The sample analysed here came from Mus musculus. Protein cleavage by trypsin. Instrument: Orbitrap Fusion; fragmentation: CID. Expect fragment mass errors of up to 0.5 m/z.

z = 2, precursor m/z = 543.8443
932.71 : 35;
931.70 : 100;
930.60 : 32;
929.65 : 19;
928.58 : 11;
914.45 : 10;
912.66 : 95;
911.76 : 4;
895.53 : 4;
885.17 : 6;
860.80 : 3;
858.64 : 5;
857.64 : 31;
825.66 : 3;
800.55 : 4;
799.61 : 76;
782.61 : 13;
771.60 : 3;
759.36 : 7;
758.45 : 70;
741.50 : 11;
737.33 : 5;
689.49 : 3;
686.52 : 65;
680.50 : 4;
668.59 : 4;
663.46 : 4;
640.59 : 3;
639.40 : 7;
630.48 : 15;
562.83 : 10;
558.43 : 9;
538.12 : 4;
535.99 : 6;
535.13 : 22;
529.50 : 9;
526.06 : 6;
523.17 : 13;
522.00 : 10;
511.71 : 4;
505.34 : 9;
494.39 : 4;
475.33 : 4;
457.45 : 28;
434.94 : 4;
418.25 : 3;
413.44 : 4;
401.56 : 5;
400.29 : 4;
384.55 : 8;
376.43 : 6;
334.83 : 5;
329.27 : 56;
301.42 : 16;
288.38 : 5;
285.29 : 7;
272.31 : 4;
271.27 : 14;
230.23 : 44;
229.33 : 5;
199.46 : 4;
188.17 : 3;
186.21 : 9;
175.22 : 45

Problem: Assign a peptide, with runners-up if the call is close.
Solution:
1) [TMT6plex]-VQTQLLR - near certain, 99%

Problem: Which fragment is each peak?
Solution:
mz,ion
912.66,b6
799.61,b5
758.45,y6
686.52,b4
329.27,b1
175.22,y1
457.45,b2
535.13,prec-H2O^2+
301.42,a1
630.48,y5
271.27,y2-NH3
782.61,b5-NH3
741.50,y6-NH3
558.43,b3
529.50,y4
759.36,y6 iso1
288.38,y2
800.55,b5 iso1
771.60,a5

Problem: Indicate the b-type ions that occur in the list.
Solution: b1, b2, b3, b4, b5 and b6.

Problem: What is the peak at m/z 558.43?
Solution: m/z 558.43: b3, the first 3 residues (VQT), charge 1+.

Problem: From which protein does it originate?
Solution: Integrin alpha-IIb (Itga2b, Q9QUM0), residues 977 to 983.